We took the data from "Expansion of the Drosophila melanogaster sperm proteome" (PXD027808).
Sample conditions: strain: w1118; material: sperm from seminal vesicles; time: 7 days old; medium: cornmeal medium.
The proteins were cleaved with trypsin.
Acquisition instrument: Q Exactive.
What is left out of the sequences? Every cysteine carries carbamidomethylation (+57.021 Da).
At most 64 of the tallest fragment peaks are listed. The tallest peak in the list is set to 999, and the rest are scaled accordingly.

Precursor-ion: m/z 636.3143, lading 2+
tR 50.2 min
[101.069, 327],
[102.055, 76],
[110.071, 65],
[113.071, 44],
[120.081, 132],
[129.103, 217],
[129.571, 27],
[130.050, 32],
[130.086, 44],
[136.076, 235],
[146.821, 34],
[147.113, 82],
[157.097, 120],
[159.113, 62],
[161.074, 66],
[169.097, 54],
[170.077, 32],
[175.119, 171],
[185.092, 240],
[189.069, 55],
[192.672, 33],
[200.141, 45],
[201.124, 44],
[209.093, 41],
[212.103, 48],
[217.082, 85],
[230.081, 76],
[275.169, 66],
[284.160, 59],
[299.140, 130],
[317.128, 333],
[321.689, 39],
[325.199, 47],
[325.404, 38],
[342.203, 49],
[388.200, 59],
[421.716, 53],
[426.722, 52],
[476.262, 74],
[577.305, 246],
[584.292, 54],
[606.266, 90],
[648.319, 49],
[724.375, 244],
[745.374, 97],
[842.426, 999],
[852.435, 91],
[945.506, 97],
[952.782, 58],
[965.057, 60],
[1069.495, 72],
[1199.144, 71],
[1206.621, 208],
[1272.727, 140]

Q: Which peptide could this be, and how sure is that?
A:
1. GMQLPPDVGTEK (90%)

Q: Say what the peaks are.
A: 842.426 -> y8+, 317.128 -> b3+, 129.103 -> y1-H2O+, 745.374 -> y7+, 147.113 -> y1+, 102.055 -> imm E, 161.074 -> a2+, 189.069 -> b2+, 421.716 -> y8++, 648.319 -> y6+, 130.086 -> y1-NH3+

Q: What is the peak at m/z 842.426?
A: m/z 842.426 represents y8+, namely the last 8 residues (PPDVGTEK), charge 1+.

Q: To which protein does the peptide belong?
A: Uncharacterized protein (CG2164, Q8IMJ2), residues 227 to 238.

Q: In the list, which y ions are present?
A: y1, y6, y7 and y8.

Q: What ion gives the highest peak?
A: Ion y8+ is the peak at m/z 842.426: the last 8 residues (PPDVGTEK), charge 1+.